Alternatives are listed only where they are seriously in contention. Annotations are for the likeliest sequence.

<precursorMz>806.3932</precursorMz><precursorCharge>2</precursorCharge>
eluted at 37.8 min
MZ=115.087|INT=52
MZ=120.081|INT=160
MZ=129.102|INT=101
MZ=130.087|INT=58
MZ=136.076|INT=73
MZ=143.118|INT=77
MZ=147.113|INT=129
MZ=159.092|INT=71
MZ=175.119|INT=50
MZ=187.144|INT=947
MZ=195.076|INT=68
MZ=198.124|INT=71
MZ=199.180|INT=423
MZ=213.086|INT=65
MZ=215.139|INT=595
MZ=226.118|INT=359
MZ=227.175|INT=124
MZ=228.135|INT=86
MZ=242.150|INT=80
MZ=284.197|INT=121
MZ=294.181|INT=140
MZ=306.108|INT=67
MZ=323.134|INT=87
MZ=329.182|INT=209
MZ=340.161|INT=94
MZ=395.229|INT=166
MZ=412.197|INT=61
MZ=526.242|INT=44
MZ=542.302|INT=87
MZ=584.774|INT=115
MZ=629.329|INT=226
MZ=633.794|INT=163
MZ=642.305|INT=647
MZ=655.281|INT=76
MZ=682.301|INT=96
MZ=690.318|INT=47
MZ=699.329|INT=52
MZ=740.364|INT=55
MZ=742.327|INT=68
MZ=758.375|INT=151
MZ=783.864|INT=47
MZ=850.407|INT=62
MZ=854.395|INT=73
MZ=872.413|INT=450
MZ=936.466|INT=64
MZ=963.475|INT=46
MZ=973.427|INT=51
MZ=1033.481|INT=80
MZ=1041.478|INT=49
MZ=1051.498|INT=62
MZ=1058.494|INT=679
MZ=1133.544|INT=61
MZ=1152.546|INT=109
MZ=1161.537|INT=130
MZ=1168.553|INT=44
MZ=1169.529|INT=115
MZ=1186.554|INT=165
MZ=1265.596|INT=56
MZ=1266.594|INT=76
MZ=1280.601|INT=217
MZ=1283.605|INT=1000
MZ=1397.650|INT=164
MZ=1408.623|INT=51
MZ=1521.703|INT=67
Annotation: y10+ at 1283.61, a2+ at 187.14, y8+ at 1058.49, y10++ at 642.31, b2+ at 215.14, y7+ at 872.41, internal PQ at 226.12, y5+ at 629.33, b3+ at 329.18, y3+ at 395.23, y9+ at 1186.55, y11+ at 1397.65, y10-NH3++ at 633.79, immonium F at 120.08, y6+ at 758.38, y2+ at 294.18, y1+ at 147.11, y9-NH3+ at 1169.53, y9-H2O++ at 584.77, y1-H2O+ at 129.10, internal NPQ at 340.16, y4+ at 542.30, internal LN at 228.14, internal PQWNE at 655.28, y10-H2O+ iso1 at 1266.59, immonium W at 159.09, internal PQ-CO at 198.12, internal PQW at 412.20, y1-NH3+ at 130.09, y10-H2O+ at 1265.60, y11++ at 699.33, y11-H2O++ at 690.32, y9-H2O+ at 1168.55, internal NPQW at 526.24
Proposed peptide: TLNPQWNESFTFK
P(correct): 99%
Competing matches: none
Modified residues: none; Chemical formula: C75H106N18O22; Calculated monoisotopic mass: 1610.7729 Da; Precursor mass error: -0.7 ppm; Share of listed intensity explained: 74%; Species: Homo sapiens; Observed mass: 1610.772 Da

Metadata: Source organism: Homo sapiens. Fragmentation method: HCD.